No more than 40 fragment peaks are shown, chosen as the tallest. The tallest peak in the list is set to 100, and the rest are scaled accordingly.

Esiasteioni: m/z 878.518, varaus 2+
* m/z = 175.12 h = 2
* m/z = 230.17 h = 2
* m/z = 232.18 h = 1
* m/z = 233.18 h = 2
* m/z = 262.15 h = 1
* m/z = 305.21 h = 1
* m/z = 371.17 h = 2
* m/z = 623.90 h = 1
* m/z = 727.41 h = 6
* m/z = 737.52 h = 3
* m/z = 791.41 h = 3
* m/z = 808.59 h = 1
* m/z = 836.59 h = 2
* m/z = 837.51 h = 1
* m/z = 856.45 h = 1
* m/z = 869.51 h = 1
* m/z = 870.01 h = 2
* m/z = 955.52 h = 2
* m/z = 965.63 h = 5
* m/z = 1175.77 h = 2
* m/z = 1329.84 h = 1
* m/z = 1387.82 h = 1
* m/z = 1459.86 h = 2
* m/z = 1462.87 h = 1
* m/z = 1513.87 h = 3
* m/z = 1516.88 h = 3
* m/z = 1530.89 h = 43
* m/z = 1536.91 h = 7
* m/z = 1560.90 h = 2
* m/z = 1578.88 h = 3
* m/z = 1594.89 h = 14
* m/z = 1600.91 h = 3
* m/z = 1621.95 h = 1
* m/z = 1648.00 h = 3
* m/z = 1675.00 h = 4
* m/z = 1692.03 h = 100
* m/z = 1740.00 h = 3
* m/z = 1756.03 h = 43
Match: [+304.2071]-K[+304.2071]VEPLAM[+15.9949]TSR
Match probability: 0.90
Alternatives: none in contention
Mods: a TMTpro tag on the N-terminus, a TMTpro tag on K1 and oxidation on M7; Monoisotopic mass: 1755.0210 Da; Explained intensity: 28%; Cleavages seen: 7 of 9; Measured neutral mass: 1755.021 Da; Order not shown by the fragments: P4-L5, M7-T8
Assignments:
y1: 175.12
y2: 262.15
whole tag: 305.21
b6 2+: 623.90
y7-CH4SO: 727.41
b1: 737.52
y7: 791.41
a2: 808.59
b2: 836.59
y8-CH4SO: 856.45
p-H2O 2+: 869.51
p-NH3 2+: 870.01
y9-CH4SO: 955.52
b3: 965.63
b5: 1175.77
b7-CH4SO: 1329.84
p: 1756.03

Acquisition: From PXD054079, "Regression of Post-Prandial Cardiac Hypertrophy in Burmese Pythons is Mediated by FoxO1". The material is from Python bivittatus. Sample details: material: heart ventricle tissue; mixed: pooled feeding timepoints (TMT multiplex). Peptides were generated by digestion with trypsin. Instrument used: Q Exactive HF-X. These are deconvoluted peaks, so an ion of higher charge, the precursor included, can appear at its 1+ m/z.